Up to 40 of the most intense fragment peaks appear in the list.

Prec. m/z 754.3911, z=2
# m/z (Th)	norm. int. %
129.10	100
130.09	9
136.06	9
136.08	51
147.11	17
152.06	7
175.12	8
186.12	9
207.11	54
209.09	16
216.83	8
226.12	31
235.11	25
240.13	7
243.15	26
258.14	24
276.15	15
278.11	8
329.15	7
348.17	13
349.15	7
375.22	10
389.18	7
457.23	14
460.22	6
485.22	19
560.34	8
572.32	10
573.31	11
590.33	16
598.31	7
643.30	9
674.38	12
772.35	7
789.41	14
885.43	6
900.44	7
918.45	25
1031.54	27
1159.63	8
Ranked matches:
#1 AYNKLEDNGKVEK, probability 0.99
PTMs: none
Calculated monoisotopic mass: 1506.7678 Da
Precursor mass error: -0.1 ppm
Share of listed intensity explained: 74%
Backbone bonds with an ion: 10 of 12
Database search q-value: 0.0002
Residues the ladder does not order: A1-Y2, G9-K10
Explained peaks: 129.10: y1-H2O | 130.09: y1-NH3 | 136.08: Y immonium | 147.11: y1 | 186.12: int(GK) | 207.11: a2 | 235.11: b2 | 243.15: int(NK) | 258.14: y2-H2O | 276.15: y2 | 278.11: int(YN) | 349.15: b3 | 375.22: y3 | 460.22: b4-NH3 | 560.34: y5 | 572.32: b5-H2O | 573.31: b5-NH3 | 590.33: b5 | 674.38: y6 | 789.41: y7 | 900.44: y8-H2O | 918.45: y8 | 1031.54: y9 | 1159.63: y10

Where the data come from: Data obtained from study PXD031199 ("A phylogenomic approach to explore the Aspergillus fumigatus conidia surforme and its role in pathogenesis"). Conditions of this sample: material: conidial surface peptides (trypsin shaving); medium: potato dextrose agar. The enzyme used for digestion was trypsin. The spectra were recorded on Q Exactive HF.